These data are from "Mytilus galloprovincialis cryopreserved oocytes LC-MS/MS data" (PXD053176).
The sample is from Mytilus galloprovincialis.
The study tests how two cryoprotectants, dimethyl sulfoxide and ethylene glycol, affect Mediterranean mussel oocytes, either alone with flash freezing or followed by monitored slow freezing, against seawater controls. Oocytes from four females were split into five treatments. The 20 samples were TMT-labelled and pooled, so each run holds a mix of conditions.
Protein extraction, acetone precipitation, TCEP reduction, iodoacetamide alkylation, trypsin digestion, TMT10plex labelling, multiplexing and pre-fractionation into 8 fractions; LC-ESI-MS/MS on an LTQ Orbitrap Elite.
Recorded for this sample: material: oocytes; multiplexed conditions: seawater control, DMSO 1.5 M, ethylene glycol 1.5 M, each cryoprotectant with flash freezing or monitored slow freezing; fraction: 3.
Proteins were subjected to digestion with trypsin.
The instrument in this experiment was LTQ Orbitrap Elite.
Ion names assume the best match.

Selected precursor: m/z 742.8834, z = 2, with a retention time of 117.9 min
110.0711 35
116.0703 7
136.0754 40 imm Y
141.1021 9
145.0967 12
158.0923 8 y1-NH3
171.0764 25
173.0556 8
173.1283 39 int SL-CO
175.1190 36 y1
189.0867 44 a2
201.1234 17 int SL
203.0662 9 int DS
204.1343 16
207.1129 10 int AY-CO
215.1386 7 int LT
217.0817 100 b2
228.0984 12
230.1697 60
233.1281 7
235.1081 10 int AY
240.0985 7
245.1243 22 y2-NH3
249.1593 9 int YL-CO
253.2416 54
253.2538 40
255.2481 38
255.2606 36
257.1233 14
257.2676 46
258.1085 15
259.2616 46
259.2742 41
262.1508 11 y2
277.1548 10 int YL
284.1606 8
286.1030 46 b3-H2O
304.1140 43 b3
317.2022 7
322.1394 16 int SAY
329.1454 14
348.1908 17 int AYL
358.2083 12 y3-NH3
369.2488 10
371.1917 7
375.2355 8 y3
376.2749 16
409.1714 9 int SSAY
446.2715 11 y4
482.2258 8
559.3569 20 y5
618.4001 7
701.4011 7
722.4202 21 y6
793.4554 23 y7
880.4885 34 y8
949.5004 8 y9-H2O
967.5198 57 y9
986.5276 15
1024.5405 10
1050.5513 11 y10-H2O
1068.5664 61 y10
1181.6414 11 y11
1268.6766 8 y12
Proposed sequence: TDSLTSSAYLALSR, 99%
Error: +0.3 ppm
Share of listed intensity explained: 55%
Backbone bonds with an ion: 12 of 13
Source protein: Uncharacterized protein (MGAL_10B092382B, A0A8B6HP92)
Residues: 1040-1053
Stretches of unproven order: T1-D2